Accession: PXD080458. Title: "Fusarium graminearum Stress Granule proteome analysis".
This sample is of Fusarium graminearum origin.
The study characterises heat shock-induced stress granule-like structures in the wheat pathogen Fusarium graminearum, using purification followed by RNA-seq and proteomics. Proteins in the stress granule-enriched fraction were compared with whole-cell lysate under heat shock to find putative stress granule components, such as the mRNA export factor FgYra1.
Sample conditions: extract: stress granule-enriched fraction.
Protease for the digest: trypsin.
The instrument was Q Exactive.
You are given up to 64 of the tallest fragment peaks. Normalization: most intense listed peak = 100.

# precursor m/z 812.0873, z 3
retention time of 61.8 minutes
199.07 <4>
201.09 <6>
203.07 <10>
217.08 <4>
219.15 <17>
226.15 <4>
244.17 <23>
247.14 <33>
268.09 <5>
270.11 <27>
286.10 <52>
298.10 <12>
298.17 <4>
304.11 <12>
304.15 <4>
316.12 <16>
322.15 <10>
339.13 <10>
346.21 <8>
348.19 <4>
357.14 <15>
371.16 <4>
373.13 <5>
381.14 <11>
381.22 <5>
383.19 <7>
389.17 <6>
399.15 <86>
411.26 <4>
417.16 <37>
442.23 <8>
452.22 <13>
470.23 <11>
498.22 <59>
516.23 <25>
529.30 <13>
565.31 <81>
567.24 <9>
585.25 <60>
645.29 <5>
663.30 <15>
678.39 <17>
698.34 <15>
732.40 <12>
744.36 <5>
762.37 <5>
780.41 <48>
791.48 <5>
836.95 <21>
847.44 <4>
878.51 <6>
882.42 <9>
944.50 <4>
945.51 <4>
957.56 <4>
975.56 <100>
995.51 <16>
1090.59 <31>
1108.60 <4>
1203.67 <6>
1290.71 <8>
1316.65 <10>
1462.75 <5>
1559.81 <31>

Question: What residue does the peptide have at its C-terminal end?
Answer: Lysine, i.e. K.

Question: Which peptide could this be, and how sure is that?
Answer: [Acetyl]-ASDTVFVLPGDSIDPSLIPSHPK
Posterior probability: 0.99
Alternatives: nothing close

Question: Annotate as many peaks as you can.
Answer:
199.07,internal DT-H2O
201.09,b2
203.07,internal SD
217.08,internal DT
219.15,internal VF-CO
226.15,y2-H2O
244.17,y2
247.14,internal VF
270.11,internal PGD
286.10,internal SDT-H2O
298.10,b3-H2O
304.11,internal SDT
316.12,b3
322.15,internal PSH
346.21,internal VFV
348.19,internal TVF
357.14,internal PGDS
381.22,y3
383.19,internal LPGD
389.17,a4
399.15,b4-H2O
411.26,internal PSLI
417.16,b4
470.23,internal PGDSI
498.22,b5-H2O
516.23,b5
565.31,y5
585.25,internal PGDSID
645.29,b6-H2O
663.30,b6
678.39,y6
744.36,b7-H2O
762.37,b7
780.41,y15^2
791.48,y7
836.95,y16^2
878.51,y8
957.56,y9-H2O
975.56,y9
1090.59,y10
1108.60,y21-H2O^2
1203.67,y11
1290.71,y12
1462.75,y14
1559.81,y15

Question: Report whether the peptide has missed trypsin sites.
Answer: None were missed.

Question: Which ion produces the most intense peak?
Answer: Peak m/z 975.56 -> y9: the last 9 residues (PSLIPSHPK), charge 1+.

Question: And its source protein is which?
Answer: Ribosomal RNA-processing protein 40 (FUG_LOCUS55240, A0A4U9F230, Gibberella zeae), residues 51 to 73.

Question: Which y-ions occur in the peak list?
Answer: y2, y3, y5, y6, y7, y8, y9, y10, y11, y12, y14, y15 and y16.